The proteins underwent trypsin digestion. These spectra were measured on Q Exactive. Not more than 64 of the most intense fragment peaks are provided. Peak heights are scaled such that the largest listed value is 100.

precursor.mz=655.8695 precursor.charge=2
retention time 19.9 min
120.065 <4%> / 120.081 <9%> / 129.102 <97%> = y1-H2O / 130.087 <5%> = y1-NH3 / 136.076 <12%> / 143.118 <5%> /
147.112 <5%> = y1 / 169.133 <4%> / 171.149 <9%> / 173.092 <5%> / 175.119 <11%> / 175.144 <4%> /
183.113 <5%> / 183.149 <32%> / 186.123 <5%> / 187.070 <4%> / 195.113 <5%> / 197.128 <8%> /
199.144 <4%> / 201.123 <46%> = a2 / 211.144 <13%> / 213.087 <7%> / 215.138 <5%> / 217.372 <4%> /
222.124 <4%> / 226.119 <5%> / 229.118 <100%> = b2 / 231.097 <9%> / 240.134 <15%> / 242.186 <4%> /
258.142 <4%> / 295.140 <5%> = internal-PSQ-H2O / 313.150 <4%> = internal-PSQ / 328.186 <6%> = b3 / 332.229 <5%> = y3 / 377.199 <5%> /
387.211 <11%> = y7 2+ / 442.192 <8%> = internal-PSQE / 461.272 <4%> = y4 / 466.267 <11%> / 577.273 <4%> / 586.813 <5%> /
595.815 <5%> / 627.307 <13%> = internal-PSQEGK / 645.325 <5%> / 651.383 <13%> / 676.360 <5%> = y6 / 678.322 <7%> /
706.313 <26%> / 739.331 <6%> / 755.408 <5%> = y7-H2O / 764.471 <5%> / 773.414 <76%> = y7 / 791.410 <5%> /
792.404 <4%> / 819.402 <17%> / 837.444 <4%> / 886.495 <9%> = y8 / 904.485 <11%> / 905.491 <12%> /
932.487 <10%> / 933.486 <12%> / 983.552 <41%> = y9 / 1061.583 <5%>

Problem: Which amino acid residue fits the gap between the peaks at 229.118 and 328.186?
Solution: With a residue mass of 99.068, valine (V) matches the gap of 99.068.

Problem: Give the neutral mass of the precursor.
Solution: Take the m/z, subtract 1.00728, multiply what remains by 2, and you get 1309.724 Da.

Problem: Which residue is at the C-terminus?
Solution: The residue is lysine (K).

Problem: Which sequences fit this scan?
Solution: VEVPLPSQEGKK
Confidence in the match: confident, 99%
Next best: none

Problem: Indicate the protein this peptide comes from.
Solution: NADH-ubiquinone oxidoreductase 19kDa subunit (AA0117_g5409, A0A4Q4NHI3, Alternaria alternata), residues 64 to 75 (not unique: other genes encoding it, 1).